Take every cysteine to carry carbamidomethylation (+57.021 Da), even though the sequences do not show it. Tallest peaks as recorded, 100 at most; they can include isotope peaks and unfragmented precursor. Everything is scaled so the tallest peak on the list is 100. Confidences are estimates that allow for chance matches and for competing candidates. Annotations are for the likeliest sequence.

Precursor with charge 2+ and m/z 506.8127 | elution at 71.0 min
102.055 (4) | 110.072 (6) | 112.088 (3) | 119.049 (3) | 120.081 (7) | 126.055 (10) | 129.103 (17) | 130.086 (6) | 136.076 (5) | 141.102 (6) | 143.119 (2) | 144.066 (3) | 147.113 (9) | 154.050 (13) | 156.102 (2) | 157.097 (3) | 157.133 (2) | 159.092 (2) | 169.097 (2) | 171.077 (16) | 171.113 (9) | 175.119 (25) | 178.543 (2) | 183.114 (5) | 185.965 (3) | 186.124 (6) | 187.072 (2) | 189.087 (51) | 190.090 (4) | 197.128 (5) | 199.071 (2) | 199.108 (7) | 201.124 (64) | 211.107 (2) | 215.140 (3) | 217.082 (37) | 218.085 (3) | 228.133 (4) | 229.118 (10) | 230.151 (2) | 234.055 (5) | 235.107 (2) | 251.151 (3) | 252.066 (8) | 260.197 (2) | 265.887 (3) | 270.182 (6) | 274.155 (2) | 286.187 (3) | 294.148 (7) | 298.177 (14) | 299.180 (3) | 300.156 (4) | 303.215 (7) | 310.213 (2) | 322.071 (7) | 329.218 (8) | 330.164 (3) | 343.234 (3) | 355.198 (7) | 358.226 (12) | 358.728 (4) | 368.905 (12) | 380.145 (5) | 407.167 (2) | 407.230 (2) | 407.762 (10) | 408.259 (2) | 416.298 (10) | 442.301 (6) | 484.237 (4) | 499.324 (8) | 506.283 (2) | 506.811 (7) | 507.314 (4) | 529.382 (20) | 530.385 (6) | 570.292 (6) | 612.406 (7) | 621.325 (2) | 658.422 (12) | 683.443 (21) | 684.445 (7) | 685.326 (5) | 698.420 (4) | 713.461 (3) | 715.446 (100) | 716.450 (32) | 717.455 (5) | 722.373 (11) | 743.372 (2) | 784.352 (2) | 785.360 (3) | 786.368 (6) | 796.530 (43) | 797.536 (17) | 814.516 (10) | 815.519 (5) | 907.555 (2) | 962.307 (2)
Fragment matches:
| m/z | ion |
|---|---|
| 175.12 | y1 |
| 303.22 | y2 |
| 416.30 | y3 |
| 529.38 | y4 |
| 658.42 | y5 |
| 715.45 | y6 |
| 358.23 | y6++ |
| 814.52 | y7 |
| 407.76 | y7++ |
| 199.11 | b2 |
| 298.18 | b3 |
| 355.20 | b4 |
| 484.24 | b5 |
| 286.19 | y2-NH3 |
| 698.42 | y6-NH3 |
| 171.11 | a2 |
| 270.18 | a3 |
| 506.81 | p++ |
| 300.16 | GEI internal |
| 102.06 | E immonium |
| 112.09 | R-NH3 immonium |
| 299.18 | b3 iso1 |
| 358.73 | y6++ iso1 |
| 507.31 | p++ iso1 |
| 530.39 | y4 iso1 |
| 716.45 | y6 iso1 |
| 717.46 | y6 iso2 |
| 815.52 | y7 iso1 |
Best candidate: (+27.99)-GLVGEIIKR
Probability correct: 0.85
Modifications: formylation on the N-terminus | Elemental formula: C45H81N13O13 | Calculated monoisotopic mass: 1011.6077 Da | Error: +3.1 ppm | Share of listed intensity explained: 38% | Backbone bonds with an ion: 7 of 8 | Residues the ladder does not order: G1-L2

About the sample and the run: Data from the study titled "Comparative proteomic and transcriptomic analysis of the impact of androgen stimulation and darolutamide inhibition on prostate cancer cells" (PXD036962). Origin (species): Homo sapiens. The sample: strain: VCaP; material: prostate cancer cell line. Proteins were cut into peptides with trypsin. Recorded with HCD fragmentation (instrument: Q Exactive Plus).